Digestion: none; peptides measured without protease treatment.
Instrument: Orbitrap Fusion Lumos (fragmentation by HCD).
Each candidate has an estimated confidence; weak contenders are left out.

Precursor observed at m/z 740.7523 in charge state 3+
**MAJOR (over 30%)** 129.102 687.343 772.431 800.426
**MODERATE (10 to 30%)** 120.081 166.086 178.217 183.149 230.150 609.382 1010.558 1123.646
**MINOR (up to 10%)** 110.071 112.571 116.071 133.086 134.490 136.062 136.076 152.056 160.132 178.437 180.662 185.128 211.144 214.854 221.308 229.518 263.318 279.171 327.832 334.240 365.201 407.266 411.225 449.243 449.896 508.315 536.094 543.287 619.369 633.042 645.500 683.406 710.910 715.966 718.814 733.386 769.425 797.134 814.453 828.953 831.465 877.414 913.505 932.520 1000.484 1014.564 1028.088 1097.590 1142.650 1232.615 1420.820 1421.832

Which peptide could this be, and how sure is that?
RTAVDSGIPLLTNFQVTKLF (prob. 0.99)

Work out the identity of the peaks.
166.086 = y1; 279.171 = y2; 407.266 = y3; 508.315 = y4; 1097.590 = y9; 1420.820 = y12; 710.910 = y12 2+; 543.287 = b5; 687.343 = b7; 800.426 = b8; 449.243 = b9 2+; 1010.558 = b10; 1123.646 = b11; 1028.088 = b19 2+; 772.431 = a8; 183.149 = internal IP-CO; 211.144 = internal IP; 230.150 = internal TK; 120.081 = F immonium; 1421.832 = y12 isotope

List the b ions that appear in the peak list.
b5, b7, b8, b9, b10, b11 and b19.

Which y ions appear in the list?
y1, y2, y3, y4, y9 and y12.

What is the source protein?
Carbamoyl-phosphate synthase [ammonia], mitochondrial (CPS1, P31327), residues 1454 to 1473.